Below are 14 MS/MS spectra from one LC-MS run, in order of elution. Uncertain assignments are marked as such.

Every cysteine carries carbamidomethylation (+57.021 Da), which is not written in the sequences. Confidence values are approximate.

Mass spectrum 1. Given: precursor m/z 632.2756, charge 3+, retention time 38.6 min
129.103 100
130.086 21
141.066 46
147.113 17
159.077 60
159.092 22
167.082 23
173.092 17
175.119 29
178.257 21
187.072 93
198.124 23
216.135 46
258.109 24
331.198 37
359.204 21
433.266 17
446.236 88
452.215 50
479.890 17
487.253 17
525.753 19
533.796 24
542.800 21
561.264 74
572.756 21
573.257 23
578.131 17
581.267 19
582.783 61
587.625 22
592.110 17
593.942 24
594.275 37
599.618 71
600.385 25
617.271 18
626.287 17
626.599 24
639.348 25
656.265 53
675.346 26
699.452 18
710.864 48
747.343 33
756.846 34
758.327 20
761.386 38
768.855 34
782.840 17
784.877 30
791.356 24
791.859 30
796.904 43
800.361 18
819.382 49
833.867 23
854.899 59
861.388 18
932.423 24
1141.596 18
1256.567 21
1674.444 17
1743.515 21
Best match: SKS[Phospho]PRDPDANWDSPSR
Conf.: 0.90
Also possible: S[Phospho]KSPRDPDANWDSPSR (confidence 0.05)
What each peak is for the first candidate: imm(W) at 159.092 | y1 at 175.119 | b2-H2O at 198.124 | b2 at 216.135 | y3 at 359.204 | y4 at 446.236 | b10-H3PO4 2+ at 525.753 | y5 at 561.264 | y10 2+ at 572.756 | y10 2+ iso1 at 573.257 | internal-PRDPD at 581.267 | precursor-H3PO4 3+ at 599.618 | precursor-NH3 3+ at 626.599 | y6 at 747.343 | y13 2+ at 756.846 | y14-H3PO4 2+ at 791.356 | y14-H3PO4 2+ iso1 at 791.859 | y7 at 861.388 | y8 at 932.423

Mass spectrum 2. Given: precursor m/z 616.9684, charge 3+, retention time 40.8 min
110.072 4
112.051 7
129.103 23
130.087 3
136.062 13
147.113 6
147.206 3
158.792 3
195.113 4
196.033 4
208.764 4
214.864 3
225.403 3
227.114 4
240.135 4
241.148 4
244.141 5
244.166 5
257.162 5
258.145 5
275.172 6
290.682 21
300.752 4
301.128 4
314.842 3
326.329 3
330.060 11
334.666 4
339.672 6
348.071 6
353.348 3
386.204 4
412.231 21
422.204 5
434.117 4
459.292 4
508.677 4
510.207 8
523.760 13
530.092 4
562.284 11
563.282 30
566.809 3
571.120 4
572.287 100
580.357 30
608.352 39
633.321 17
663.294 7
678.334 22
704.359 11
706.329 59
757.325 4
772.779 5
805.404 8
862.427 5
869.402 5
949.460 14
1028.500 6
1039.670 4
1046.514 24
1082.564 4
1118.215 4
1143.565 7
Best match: SRVS[Phospho]PVPPSGTAAGTEQK
Conf.: 0.99
Also possible: none
What each peak is: y1-H2O at 129.103 | y1-NH3 at 130.087 | y1 at 147.113 | internal-PP at 195.113 | b2-NH3 at 227.114 | b2 at 244.141 | y2-H2O at 257.162 | y2-NH3 at 258.145 | y2 at 275.172 | y3-H2O at 386.204 | b4-H3PO4 at 412.231 | b4 at 510.207 | y11 2+ at 523.760 | y5 at 562.284 | y12-H2O 2+ at 563.282 | y12 2+ at 572.287 | b6-H3PO4 at 608.352 | y6 at 633.321 | a6 at 678.334 | y7 at 704.359 | b6 at 706.329 | y8 at 805.404 | y9 at 862.427 | y10 at 949.460 | y11-H2O at 1028.500 | y11 at 1046.514 | y12 at 1143.565

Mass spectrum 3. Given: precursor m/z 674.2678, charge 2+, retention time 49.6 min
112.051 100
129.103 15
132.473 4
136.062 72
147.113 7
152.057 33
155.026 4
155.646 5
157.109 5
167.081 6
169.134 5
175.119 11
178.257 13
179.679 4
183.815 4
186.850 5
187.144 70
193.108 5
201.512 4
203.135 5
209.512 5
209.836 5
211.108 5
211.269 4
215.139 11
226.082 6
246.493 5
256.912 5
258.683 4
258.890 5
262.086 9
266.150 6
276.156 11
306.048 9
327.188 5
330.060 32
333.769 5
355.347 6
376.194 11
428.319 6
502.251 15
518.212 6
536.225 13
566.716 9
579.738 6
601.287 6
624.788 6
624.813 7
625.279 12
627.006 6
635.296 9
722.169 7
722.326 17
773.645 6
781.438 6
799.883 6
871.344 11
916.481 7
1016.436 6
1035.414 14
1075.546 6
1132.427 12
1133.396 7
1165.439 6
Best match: TLS[Phospho]DESVCSNR
Conf.: 0.98
Also possible: none
What each peak is: y1-H2O at 157.109 | y1 at 175.119 | a2 at 187.144 | b2 at 215.139 | y3 at 376.194 | y4-H2O at 518.212 | y4 at 536.225 | precursor-H3PO4 2+ at 625.279 | y5 at 635.296 | y6 at 722.326 | y9-H3PO4 at 1035.414 | y9 at 1133.396

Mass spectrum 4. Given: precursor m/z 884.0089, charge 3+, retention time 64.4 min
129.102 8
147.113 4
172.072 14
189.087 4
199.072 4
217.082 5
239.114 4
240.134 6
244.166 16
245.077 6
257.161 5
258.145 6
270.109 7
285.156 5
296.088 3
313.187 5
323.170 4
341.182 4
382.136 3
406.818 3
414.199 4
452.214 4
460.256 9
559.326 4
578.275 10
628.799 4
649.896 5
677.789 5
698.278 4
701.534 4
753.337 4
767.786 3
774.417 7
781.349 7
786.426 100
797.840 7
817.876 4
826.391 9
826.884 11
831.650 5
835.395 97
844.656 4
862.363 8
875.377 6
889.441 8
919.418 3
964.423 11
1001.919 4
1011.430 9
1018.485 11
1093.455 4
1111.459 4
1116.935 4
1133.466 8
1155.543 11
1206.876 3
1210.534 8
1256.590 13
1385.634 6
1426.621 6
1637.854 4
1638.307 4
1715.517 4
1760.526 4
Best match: ASEDES[Phospho]DLEDEEEKSQEDTEQK
Conf.: 0.35
Also possible: AS[Phospho]EDESDLEDEEEKSQEDTEQK (confidence 0.25)
What each peak is for the first candidate: y1-H2O at 129.102 | y1 at 147.113 | y2-H2O at 257.161 | y2-NH3 at 258.145 | b3-H2O at 270.109 | y13 2+ at 797.840 | y14 2+ at 862.363 | y8 at 964.423

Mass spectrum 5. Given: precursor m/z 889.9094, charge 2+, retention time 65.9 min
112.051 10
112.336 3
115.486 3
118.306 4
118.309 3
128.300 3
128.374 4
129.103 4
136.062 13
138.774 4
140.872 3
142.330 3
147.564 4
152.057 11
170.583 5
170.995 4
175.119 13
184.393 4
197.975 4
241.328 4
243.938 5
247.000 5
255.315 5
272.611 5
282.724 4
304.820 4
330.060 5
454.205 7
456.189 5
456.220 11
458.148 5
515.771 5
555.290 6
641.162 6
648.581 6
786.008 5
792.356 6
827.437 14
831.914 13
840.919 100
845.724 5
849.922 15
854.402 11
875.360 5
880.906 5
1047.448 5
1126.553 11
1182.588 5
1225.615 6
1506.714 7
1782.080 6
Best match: RTES[Phospho]VPSDINNPVDR
Conf.: 0.75
Also possible: RT[Phospho]ESVPSDINNPVDR (confidence 0.15)
What each peak is for the first candidate: y1 at 175.119 | b4-H3PO4 at 456.220 | b5-H3PO4 at 555.290 | y7 at 827.437 | precursor-H3PO4 2+ at 840.919 | b8-H3PO4 at 854.402 | precursor-H2O 2+ at 880.906 | b9-H2O at 1047.448 | y10 at 1126.553 | y11 at 1225.615 | b14-H3PO4 at 1506.714

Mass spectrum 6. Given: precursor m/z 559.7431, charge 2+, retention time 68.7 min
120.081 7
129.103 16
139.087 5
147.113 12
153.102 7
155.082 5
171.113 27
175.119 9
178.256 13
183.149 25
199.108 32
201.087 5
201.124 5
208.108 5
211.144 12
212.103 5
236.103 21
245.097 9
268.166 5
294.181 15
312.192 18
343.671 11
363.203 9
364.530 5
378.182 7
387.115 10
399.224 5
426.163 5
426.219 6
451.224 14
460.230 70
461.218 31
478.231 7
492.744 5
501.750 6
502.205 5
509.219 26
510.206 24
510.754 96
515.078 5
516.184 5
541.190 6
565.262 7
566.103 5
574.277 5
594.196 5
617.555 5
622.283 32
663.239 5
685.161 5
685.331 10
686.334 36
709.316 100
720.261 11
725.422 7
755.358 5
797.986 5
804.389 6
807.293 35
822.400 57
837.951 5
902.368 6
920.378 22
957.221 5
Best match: TPLSGSDS[Phospho]FK
Conf.: 0.95
Also possible: none
What each peak is: imm(F) at 120.081 | y1-H2O at 129.103 | y1 at 147.113 | a2 at 171.113 | internal-PL-CO at 183.149 | b2 at 199.108 | internal-LS at 201.124 | internal-PL at 211.144 | y2 at 294.181 | b3 at 312.192 | y3-H3PO4 at 363.203 | b4 at 399.224 | y9-H3PO4 2+ at 460.230 | y4-H3PO4 at 478.231 | y9 2+ at 509.219 | precursor-H3PO4 2+ at 510.754 | y5-H3PO4 at 565.262 | y6-H3PO4 at 622.283 | y5 at 663.239 | y7-H3PO4 at 709.316 | y6 at 720.261 | y7 at 807.293 | y8-H3PO4 at 822.400 | y8-H2O at 902.368 | y8 at 920.378

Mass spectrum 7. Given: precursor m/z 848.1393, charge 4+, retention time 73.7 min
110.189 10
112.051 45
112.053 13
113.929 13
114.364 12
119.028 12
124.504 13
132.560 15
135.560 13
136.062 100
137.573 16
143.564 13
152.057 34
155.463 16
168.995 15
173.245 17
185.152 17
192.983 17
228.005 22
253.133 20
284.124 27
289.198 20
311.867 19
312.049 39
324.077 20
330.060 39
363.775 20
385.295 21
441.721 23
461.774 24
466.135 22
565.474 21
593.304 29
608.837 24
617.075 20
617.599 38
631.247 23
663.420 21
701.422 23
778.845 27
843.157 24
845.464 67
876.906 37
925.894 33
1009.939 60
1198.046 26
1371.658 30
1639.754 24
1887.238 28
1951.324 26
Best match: ASAPRPPPAPADGADPAPVEESEARPDGEGSPS[Phospho]K
Conf.: 0.35
Also possible: ASAPRPPPAPADGADPAPVEESEARPDGEGS[Phospho]PSK (confidence 0.20)
What each peak is for the first candidate: internal-PAD at 284.124 | b13 2+ at 593.304 | y17 3+ at 617.599 | y15-H3PO4 2+ at 778.845 | b9 at 845.464 | y17-H3PO4 2+ at 876.906 | y17 2+ at 925.894 | y19 2+ at 1009.939 | b15 at 1371.658

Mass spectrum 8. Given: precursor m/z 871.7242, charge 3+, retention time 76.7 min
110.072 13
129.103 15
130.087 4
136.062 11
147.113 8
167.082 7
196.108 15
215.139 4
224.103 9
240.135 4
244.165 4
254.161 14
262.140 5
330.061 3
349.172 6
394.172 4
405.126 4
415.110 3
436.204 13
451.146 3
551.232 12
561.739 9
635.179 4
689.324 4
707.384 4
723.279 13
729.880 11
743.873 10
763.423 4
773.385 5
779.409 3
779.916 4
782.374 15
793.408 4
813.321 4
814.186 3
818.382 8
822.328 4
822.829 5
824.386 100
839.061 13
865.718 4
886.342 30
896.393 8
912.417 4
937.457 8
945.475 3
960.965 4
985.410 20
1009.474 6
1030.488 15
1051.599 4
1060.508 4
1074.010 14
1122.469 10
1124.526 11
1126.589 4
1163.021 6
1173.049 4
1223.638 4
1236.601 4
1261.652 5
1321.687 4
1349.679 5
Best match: TS[Phospho]PTSGEGTRPGGIIHVYGDDSSDK
Conf.: 0.85
Also possible: T[Phospho]SPTSGEGTRPGGIIHVYGDDSSDK (confidence 0.10)
What each peak is for the first candidate: imm(H) at 110.072 | y1-H2O at 129.103 | y1-NH3 at 130.087 | y1 at 147.113 | y2 at 262.140 | y3 at 349.172 | internal-DDSS at 405.126 | y4 at 436.204 | internal-YGDD at 451.146 | y5 at 551.232 | y10 2+ at 561.739 | y7 at 723.279 | y23 3+ at 782.374 | precursor-H3PO4 3+ at 839.061 | precursor-H2O 3+ at 865.718 | y8 at 886.342 | y18 2+ at 937.457 | y9 at 985.410 | y20 2+ at 1030.488 | y21 2+ at 1074.010 | y10 at 1122.469 | y22 2+ at 1124.526 | y23 2+ at 1173.049

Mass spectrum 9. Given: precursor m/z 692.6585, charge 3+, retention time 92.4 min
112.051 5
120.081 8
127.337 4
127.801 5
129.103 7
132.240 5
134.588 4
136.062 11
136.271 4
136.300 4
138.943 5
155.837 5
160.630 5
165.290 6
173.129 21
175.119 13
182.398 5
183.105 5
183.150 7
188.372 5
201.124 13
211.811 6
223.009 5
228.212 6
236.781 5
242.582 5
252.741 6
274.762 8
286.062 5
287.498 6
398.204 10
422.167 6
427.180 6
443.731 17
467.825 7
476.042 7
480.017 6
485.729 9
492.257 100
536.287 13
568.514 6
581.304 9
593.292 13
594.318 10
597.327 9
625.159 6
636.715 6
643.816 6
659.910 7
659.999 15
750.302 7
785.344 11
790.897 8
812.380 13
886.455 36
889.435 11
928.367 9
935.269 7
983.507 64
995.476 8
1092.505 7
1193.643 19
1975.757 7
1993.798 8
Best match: SLS[Phospho]QSQGDPLPPAHTGTFR
Conf.: 0.85
Also possible: SLSQS[Phospho]QGDPLPPAHTGTFR (confidence 0.05)
What each peak is for the first candidate: imm(F) at 120.081 | a2 at 173.129 | y1 at 175.119 | b2 at 201.124 | b4-H3PO4 at 398.204 | y8 2+ at 443.731 | y9 2+ at 492.257 | y5 at 581.304 | y11 2+ at 597.327 | precursor-H3PO4 3+ at 659.999 | b8-H3PO4 at 785.344 | y15 2+ at 790.897 | y8 at 886.455 | y17-H3PO4 2+ at 889.435 | y9 at 983.507 | b10-H3PO4 at 995.476 | y11 at 1193.643

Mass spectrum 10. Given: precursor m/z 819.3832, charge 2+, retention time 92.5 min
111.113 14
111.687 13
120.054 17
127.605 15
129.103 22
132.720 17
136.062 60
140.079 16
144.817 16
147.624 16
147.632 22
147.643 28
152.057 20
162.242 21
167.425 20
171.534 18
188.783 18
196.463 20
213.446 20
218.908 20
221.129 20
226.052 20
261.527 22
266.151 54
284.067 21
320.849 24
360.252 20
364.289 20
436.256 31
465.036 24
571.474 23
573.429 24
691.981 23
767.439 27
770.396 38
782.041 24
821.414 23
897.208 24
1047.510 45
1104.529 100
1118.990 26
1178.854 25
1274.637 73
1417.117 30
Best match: S[Phospho]PVGLGPEGVSSASSAR
Conf.: 0.90
Also possible: none
What each peak is: b3-H3PO4 at 266.151 | b5-H3PO4 at 436.256 | precursor-H3PO4 2+ at 770.396 | y9 at 821.414 | y11 at 1047.510 | y12 at 1104.529 | y14 at 1274.637

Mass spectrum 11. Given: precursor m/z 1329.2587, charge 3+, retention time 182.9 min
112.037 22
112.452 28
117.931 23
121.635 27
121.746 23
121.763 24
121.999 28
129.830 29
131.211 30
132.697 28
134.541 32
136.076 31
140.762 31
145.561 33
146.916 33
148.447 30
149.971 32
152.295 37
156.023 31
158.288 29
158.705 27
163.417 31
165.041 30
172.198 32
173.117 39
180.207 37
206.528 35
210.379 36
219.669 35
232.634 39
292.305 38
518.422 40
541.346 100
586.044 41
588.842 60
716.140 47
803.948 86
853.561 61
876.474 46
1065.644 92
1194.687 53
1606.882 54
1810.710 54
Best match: YDEEGGGEEDQDYDLS[Phospho]QLQQPDTVEPDAIKPVGIR
Conf.: 0.35
Also possible: YDEEGGGEEDQDY[Phospho]DLSQLQQPDTVEPDAIKPVGIR (confidence 0.25)
What each peak is for the first candidate: imm(Y) at 136.076 | y3 2+ at 173.117 | y5 at 541.346 | y11-H2O 2+ at 588.842 | y15 2+ at 803.948 | y8 at 853.561 | y10 at 1065.644 | y11 at 1194.687 | y15 at 1606.882

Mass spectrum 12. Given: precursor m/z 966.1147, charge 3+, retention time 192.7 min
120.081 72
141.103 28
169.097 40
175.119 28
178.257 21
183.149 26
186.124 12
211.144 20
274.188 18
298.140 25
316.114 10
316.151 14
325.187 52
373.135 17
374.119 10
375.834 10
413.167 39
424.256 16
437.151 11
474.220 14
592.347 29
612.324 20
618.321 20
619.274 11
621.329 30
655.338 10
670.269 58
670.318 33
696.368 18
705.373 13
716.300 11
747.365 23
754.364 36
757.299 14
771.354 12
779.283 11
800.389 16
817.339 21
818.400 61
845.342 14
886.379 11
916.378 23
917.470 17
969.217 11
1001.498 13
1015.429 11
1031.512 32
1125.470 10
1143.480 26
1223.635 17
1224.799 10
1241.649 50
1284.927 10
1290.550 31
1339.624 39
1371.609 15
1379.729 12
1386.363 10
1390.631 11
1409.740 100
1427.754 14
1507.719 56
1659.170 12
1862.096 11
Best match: LSDASPAEDEQFVPAPLNVAETSSS[Phospho]VR
Conf.: 0.30
Also possible: LSDASPAEDEQFVPAPLNVAETS[Phospho]SSVR (confidence 0.30); LSDASPAEDEQFVPAPLNVAETSS[Phospho]SVR (confidence 0.20); LSDASPAEDEQFVPAPLNVAET[Phospho]SSSVR (confidence 0.15)
What each peak is for the first candidate: imm(F) at 120.081 | internal-PA-CO at 141.103 | internal-PA at 169.097 | y1 at 175.119 | internal-PL-CO at 183.149 | internal-PL at 211.144 | y2 at 274.188 | b3-H2O at 298.140 | internal-AED at 316.114 | b3 at 316.151 | internal-PLN at 325.187 | internal-DEQ at 373.135 | internal-EDE at 374.119 | internal-PAED at 413.167 | internal-PLNV at 424.256 | b5 at 474.220 | internal-PAPLNV at 592.347 | y6-H3PO4 at 618.321 | y12-H3PO4 2+ at 621.329 | internal-PAEDEQ at 670.269 | y12 2+ at 670.318 | y14-H3PO4 2+ at 705.373 | y6 at 716.300 | y7-H3PO4 at 747.365 | y14 2+ at 754.364 | b8 at 771.354 | y8-H3PO4 at 818.400 | y7 at 845.342 | b9 at 886.379 | y8 at 916.378 | y9-H3PO4 at 917.470 | b10 at 1015.429 | y10-H3PO4 at 1031.512 | b11-H2O at 1125.470 | b11 at 1143.480 | y12-H3PO4 at 1241.649 | b12 at 1290.550 | y12 at 1339.624 | b13-H2O at 1371.609 | y14-H3PO4 at 1409.740 | y14 at 1507.719

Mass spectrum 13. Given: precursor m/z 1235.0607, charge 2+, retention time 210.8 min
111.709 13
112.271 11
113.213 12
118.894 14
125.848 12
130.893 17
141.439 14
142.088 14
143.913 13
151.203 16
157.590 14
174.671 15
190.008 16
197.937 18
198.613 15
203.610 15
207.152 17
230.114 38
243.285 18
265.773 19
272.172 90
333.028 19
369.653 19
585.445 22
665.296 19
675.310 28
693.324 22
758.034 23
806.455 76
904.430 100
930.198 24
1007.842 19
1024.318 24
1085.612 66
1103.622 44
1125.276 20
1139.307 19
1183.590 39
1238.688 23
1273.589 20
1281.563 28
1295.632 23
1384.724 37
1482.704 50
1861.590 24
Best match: TQFSGTAPVPSDPLS[Phospho]PPLSAS[Phospho]PR
Conf.: 0.80
Also possible: TQFSGTAPVPSDPLS[Phospho]PPLS[Phospho]ASPR (confidence 0.05)
What each peak is for the first candidate: b2 at 230.114 | y2 at 272.172 | b7-H2O at 675.310 | b7 at 693.324 | y8-H3PO4 at 806.455 | y8 at 904.430 | y11-H3PO4 at 1183.590 | y11 at 1281.563 | y14-H3PO4 at 1482.704

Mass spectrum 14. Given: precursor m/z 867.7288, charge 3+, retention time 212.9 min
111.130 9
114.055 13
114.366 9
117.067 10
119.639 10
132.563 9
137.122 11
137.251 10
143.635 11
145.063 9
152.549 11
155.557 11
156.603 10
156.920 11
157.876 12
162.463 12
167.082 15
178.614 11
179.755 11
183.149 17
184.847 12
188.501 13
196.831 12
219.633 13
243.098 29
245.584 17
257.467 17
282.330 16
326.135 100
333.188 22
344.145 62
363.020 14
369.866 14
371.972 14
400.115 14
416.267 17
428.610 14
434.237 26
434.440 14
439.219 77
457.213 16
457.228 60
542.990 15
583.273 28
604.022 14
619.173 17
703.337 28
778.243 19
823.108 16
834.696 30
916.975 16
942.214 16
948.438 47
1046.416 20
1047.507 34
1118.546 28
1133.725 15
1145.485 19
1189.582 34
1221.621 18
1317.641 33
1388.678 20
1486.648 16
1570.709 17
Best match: [Acetyl]-AETLSGLGDASAAGAAAVSSAAS[Phospho]ETGTR
Conf.: 0.85
Also possible: none
What each peak is: b1 at 114.055 | internal-SG-CO at 117.067 | internal-SG at 145.063 | b2 at 243.098 | b3-H2O at 326.135 | y3 at 333.188 | b3 at 344.145 | y4 at 434.237 | b4-H2O at 439.219 | b4 at 457.228 | b6-H2O at 583.273 | y7-H3PO4 at 703.337 | y10-H3PO4 at 948.438 | y10 at 1046.416 | y11-H3PO4 at 1047.507 | y12-H3PO4 at 1118.546 | y11 at 1145.485 | y13-H3PO4 at 1189.582 | y15-H3PO4 at 1317.641 | y16-H3PO4 at 1388.678 | y16 at 1486.648

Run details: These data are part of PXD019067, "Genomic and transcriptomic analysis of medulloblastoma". Biological source: Mus musculus. Primary cerebellar neural progenitor cells, trypsin digestion, phosphopeptide analysis; nano-LC (EASY-nLC 1200, PepMap C18, 260 min gradient) on Orbitrap Fusion Lumos, data-dependent HCD MS/MS, label-free; PEAKS Studio 8.5. The protease used was trypsin.